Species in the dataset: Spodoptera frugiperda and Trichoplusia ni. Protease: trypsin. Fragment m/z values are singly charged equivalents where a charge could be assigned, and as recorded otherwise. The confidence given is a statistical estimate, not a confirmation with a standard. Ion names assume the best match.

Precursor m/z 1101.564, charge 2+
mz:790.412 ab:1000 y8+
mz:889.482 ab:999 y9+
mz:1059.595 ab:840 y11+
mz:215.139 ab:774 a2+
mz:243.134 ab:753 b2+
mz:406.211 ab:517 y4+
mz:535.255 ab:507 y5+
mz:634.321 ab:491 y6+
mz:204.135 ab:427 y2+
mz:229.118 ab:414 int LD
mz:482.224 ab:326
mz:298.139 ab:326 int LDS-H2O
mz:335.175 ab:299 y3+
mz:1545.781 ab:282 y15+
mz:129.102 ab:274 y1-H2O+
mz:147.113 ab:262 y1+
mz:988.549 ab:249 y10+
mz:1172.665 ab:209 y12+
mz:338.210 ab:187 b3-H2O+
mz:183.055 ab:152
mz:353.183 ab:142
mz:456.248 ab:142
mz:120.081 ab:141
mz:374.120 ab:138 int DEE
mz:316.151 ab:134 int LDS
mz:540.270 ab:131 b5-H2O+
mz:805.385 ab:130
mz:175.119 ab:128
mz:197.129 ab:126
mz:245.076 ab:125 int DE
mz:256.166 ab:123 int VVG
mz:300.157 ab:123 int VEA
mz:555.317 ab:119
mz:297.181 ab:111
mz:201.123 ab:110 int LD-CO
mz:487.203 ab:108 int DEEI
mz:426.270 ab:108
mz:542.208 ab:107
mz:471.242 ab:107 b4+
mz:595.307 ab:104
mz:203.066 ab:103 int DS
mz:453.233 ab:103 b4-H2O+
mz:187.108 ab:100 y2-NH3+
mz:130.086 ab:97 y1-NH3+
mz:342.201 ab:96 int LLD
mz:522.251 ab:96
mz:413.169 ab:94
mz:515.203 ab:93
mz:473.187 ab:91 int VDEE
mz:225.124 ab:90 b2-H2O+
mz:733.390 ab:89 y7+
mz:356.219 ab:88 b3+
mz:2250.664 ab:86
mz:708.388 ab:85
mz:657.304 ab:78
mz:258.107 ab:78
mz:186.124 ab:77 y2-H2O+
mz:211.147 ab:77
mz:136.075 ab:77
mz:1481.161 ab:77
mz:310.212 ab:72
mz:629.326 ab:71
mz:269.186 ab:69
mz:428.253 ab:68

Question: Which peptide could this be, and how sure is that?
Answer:
* ELLDSVDEEIAVVGVVEAMGK 0.99

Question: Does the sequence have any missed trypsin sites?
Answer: Zero.

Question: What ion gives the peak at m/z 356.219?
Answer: The peak at m/z 356.219 is assigned to b3+, which represents the first 3 residues (ELL), charge 1+.

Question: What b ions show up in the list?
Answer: b2, b3 and b4.

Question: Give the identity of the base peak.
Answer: m/z 790.412 is assigned as y8+, that is, the last 8 residues (GVVEAMGK), charge 1+.